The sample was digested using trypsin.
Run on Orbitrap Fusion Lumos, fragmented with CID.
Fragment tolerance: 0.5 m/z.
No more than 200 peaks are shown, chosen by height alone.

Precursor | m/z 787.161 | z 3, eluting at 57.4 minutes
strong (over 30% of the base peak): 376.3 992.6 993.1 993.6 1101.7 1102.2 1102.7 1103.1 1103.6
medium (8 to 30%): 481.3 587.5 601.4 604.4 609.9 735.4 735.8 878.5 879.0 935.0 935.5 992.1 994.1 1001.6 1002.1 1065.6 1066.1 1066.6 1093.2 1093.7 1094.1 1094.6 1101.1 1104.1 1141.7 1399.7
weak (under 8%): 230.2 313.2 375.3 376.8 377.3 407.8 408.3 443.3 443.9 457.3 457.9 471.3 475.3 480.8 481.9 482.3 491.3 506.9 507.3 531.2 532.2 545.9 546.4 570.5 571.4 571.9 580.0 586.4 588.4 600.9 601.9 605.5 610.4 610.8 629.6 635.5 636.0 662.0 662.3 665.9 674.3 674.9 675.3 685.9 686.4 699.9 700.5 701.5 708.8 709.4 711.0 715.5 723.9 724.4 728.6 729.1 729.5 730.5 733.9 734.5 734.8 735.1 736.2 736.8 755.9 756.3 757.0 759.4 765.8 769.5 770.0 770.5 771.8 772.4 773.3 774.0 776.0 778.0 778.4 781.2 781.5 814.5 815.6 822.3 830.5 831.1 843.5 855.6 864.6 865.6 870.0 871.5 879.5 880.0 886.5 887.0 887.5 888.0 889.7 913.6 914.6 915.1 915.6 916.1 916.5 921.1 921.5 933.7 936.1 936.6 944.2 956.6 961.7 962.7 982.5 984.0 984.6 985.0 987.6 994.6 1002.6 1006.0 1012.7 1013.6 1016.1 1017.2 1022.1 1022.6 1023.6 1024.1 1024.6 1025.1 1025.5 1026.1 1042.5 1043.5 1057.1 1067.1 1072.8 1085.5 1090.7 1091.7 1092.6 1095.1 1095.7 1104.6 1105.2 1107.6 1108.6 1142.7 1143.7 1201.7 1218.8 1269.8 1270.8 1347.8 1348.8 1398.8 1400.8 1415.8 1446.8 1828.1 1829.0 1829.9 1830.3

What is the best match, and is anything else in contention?
[+229.1629]-K[+229.1629]LNVVEQEK[+229.1629]IDK[+229.1629]
Est. probability: 99%

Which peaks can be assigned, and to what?
y1 376.3, y4++ 481.3, y2 491.3, b6++ 571.4, b1 587.5, b1 isotope 588.4, y3 604.4, y3 isotope 605.5, y6++ 609.9, b7++ 635.5, b2 700.5, b2 isotope 701.5, y8++ 723.9, b3 814.5, b3 isotope 815.6, y10++ 830.5, b9++ 879.0, y11++ 887.0, b4 913.6, b4 isotope 914.6, b10++ 935.5, y4 961.7, y4 isotope 962.7, b11++ 993.1, b5 1012.7, b5 isotope 1013.6, b6 1141.7, b6 isotope 1142.7, y7 1347.8, y7 isotope 1348.8, b8 1398.8, y8 1446.8

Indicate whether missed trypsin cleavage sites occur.
The peptide has 2, after K1 and K9.

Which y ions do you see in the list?
y1, y2, y3, y4, y6, y7, y8, y10 and y11.

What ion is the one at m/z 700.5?
The peak at m/z 700.5 is assigned to b2, which represents the first 2 residues (KL), charge 1+.

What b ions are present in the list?
b1, b2, b3, b4, b5, b6, b7, b8, b9, b10 and b11.